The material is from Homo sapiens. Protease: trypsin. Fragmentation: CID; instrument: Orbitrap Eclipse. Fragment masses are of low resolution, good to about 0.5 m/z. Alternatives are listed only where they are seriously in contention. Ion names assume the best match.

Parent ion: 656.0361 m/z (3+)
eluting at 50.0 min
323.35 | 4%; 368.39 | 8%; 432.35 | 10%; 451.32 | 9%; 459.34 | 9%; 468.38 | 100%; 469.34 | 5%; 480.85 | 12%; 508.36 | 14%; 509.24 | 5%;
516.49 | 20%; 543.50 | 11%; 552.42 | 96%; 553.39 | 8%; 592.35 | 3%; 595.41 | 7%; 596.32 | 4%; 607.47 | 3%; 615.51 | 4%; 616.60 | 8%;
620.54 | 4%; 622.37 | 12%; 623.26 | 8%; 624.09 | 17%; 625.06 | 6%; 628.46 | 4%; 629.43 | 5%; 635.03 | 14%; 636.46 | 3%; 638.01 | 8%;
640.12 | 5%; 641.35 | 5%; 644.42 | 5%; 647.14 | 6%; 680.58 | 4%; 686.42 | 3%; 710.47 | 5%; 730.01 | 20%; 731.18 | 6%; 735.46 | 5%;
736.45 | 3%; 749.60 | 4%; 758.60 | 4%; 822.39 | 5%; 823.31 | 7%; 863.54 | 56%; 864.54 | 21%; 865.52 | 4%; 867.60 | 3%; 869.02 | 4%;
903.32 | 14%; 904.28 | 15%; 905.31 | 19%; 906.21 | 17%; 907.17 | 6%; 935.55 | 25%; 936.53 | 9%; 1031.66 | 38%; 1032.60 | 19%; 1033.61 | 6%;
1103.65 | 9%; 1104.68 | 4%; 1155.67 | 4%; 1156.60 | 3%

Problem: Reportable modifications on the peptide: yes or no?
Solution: Yes, record a TMTpro tag on the N-terminus and a TMTpro tag on K13.

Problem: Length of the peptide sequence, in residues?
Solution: 13 residues in total.

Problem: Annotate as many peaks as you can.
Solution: 368.39 (b4(2+)), 432.35 (b5(2+)), 451.32 (y1), 459.34 (y6-H2O(2+)), 468.38 (y6(2+)), 480.85 (b6(2+)), 508.36 (y2), 509.24 (y2 isotope), 516.49 (b7(2+)), 543.50 (y8-H2O(2+)), 552.42 (y8(2+)), 595.41 (y3), 616.60 (y9(2+)), 622.37 (b3), 686.42 (b10(2+)), 710.47 (y4), 735.46 (b4), 736.45 (b4 isotope), 758.60 (b12(2+)), 863.54 (b5), 864.54 (b5 isotope), 935.55 (y6), 936.53 (y6 isotope), 1031.66 (b7), 1032.60 (b7 isotope), 1103.65 (y8), 1104.68 (y8 isotope)

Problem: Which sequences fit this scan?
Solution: (tmtpro)-SVMLQPAPQDSGK(tmtpro) (firm)

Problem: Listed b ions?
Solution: b3, b4, b5, b6, b7, b10 and b12.

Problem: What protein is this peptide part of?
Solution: S-arrestin (SAG, P10523), residues 133 to 145.

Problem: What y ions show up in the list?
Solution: y1, y2, y3, y4, y6, y8 and y9.

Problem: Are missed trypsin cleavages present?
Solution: Count: 0.